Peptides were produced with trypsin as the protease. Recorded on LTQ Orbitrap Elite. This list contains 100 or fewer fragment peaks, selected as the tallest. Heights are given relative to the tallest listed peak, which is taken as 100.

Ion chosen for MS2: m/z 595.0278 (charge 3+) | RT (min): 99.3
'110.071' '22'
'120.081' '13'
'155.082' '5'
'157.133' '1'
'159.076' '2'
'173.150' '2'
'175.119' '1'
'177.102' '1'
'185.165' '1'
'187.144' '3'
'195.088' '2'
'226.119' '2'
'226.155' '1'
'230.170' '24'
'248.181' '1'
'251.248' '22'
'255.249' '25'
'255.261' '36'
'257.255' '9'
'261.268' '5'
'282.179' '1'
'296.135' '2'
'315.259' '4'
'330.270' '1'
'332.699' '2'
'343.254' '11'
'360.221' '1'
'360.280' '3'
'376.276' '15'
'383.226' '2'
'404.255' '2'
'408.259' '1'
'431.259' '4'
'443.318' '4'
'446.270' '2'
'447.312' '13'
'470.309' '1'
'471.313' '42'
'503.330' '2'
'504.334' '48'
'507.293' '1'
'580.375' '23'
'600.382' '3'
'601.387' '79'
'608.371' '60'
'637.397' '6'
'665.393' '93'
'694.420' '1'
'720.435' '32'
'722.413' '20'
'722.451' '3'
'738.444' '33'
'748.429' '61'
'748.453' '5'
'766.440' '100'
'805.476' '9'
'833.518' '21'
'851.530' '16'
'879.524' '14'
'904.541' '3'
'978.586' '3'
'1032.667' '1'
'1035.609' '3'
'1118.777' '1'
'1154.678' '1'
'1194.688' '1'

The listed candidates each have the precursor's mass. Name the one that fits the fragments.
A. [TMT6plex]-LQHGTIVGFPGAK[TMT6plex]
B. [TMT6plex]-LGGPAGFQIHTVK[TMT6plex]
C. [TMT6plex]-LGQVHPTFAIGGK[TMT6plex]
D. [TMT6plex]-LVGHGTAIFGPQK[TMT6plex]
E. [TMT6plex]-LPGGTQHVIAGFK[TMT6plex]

A

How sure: confident
Assigned peaks: 110.071 -> imm(H); 120.081 -> imm(F); 155.082 -> internal PG; 159.076 -> internal GT; 195.088 -> internal HG; 226.119 -> internal PGA; 230.170 -> whole tag; 296.135 -> internal HGT; 315.259 -> a1; 343.254 -> b1; 376.276 -> y1; 431.259 -> b6-H2O²⁺; 443.318 -> a2; 447.312 -> y2; 471.313 -> b2; 504.334 -> y3; 580.375 -> a3; 601.387 -> y4; 608.371 -> b3; 637.397 -> a4; 665.393 -> b4; 738.444 -> a5; 748.429 -> b5-H2O; 748.453 -> y5; 766.440 -> b5; 805.476 -> y6; 851.530 -> a6; 879.524 -> b6; 904.541 -> y7; 978.586 -> b7; 1035.609 -> b8